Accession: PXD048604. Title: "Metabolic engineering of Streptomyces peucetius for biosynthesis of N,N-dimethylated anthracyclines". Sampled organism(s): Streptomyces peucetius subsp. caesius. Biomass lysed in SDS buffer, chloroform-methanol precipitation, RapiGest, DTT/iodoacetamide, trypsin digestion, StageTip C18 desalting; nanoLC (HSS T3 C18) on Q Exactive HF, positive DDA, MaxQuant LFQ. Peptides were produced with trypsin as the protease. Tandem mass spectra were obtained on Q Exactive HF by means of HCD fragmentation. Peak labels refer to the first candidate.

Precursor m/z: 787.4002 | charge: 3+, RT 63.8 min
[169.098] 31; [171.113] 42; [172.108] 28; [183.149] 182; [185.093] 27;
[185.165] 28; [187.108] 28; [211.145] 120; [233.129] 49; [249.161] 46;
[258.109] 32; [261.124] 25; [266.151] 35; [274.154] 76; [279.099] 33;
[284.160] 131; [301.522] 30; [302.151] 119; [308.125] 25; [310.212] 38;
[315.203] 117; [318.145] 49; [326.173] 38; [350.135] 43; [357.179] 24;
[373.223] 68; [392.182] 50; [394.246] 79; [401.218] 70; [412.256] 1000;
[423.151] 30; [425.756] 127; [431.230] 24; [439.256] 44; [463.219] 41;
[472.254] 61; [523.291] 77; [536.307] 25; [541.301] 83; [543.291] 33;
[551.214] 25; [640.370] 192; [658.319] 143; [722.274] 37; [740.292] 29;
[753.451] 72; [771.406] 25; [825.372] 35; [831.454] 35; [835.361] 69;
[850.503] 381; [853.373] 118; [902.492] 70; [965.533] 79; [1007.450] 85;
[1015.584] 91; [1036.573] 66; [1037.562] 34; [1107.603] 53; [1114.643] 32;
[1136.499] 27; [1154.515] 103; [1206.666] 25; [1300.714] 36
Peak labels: y3 315.203 | y4 412.256 | y5 541.301 | y6 640.370 | y7 753.451 | y8 850.503 | y8^2 425.756 | y9 965.533 | y10 1036.573 | y11 1107.603 | y12 1206.666 | b3 308.125 | b4 423.151 | b7 740.292 | b8 853.373 | b10 1007.450 | b11 1154.515 | y4-H2O 394.246 | y5-H2O 523.291 | b7-H2O 722.274 | b8-H2O 835.361 | b11-H2O 1136.499 | PA internal 169.098 | VA internal 171.113 | LP-CO internal 183.149 | LP internal 211.145 | PY-CO internal 233.129 | AAD internal 258.109 | PY internal 261.124 | PPA internal 266.151 | YD internal 279.099 | PGF internal 302.151 | PIV internal 310.212 | GPY internal 318.145 | DPI internal 326.173 | VAAD internal 357.179 | PGFV internal 401.218 | GPYL internal 431.230 | PIVE internal 439.256 | PGFVA internal 472.254 | PIVEP internal 536.307 | PGFVAA internal 543.291
Leading candidate: SGYDGPYLPGFVAADPIVEPPAK (99%)
Modifications: none; Formula: C111H162N24O33; Intensity explained: 78%; Bond coverage: 15 of 22; Residues the ladder does not order: S1-Y3, G5-Y7, P9-G10, P21-K23